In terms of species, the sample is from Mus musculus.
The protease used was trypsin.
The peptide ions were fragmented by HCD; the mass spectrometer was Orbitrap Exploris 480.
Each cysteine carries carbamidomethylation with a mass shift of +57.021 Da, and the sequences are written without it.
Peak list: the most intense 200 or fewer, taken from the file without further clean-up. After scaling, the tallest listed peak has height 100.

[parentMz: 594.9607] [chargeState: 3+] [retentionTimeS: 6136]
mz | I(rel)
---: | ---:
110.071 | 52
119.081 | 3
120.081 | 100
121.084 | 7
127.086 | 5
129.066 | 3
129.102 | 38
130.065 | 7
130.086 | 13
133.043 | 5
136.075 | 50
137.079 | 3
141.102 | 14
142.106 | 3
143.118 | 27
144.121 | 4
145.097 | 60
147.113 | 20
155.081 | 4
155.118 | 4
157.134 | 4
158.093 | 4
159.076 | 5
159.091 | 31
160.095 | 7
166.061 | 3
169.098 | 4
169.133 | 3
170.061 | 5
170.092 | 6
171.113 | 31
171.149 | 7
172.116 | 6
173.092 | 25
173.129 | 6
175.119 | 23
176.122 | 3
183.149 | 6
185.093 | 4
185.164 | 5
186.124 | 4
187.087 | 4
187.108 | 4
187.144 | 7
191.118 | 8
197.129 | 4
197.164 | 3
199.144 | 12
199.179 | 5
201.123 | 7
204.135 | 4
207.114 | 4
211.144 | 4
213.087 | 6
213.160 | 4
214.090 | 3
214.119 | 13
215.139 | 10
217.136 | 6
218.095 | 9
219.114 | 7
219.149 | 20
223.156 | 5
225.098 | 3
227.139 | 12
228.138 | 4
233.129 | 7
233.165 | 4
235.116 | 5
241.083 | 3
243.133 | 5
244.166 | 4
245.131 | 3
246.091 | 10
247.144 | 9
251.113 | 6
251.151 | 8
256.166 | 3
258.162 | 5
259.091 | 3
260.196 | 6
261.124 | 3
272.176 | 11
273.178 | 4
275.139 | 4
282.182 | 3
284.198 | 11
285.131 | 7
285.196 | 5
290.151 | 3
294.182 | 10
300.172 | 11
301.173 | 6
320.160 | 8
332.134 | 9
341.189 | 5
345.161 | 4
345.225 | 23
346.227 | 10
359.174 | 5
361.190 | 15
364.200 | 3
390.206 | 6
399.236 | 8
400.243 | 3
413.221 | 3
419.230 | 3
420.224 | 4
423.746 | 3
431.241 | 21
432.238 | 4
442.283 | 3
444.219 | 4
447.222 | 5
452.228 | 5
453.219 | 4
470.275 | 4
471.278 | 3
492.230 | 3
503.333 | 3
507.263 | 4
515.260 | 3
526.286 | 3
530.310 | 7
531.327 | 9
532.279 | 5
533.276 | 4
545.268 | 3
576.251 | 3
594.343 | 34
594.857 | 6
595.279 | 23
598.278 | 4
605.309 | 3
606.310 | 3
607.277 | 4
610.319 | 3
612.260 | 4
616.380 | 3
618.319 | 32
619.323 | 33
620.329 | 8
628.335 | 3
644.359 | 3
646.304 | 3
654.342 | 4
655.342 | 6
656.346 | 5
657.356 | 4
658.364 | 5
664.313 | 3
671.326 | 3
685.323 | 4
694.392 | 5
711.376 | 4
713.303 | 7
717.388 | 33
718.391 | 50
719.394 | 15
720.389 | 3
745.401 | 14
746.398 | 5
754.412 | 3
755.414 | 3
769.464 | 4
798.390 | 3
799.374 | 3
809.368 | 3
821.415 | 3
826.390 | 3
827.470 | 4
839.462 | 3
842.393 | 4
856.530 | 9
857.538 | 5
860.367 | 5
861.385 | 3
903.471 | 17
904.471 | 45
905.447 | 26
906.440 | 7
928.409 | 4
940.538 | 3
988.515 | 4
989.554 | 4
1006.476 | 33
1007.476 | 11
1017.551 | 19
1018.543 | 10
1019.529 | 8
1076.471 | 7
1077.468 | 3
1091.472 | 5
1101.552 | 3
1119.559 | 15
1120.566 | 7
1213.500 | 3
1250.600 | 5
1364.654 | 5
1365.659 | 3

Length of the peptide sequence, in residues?
Length: 15 residues.

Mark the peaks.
{"110.071": "imm H", "120.081": "imm F", "121.084": "imm F isotope", "129.102": "y1-H2O", "130.086": "y1-NH3", "133.043": "imm C(cam)", "145.097": "a2", "147.113": "y1", "155.081": "b2-H2O", "173.092": "b2", "294.182": "y2", "320.160": "b3", "345.161": "internal-VNM", "359.174": "internal-NML", "361.190": "internal-FVN", "364.200": "y6-H2O++", "419.230": "b4", "431.241": "y3", "444.219": "y7-H2O++", "452.228": "internal-SQVH", "453.219": "y7++", "492.230": "internal-FVNM", "515.260": "b5-H2O", "530.310": "y4", "533.276": "b5", "646.304": "b6-H2O", "658.364": "y5", "664.313": "b6", "745.401": "y6", "746.398": "y6 isotope", "1006.476": "y8", "1007.476": "y8 isotope", "1101.552": "y9-H2O", "1119.559": "y9", "1120.566": "y9 isotope", "1250.600": "y10", "1364.654": "y11", "1365.659": "y11 isotope"}

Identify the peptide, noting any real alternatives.
TAFVNMLTCSQVHFK
Estimated confidence: 99%
Another precursor seems to contribute: AVLWVSADGLR [z=2] - b2 171.113, y1 175.119, b3 284.198, y3 345.225, b4 470.275, y6 618.319, y7 717.388, y8 903.471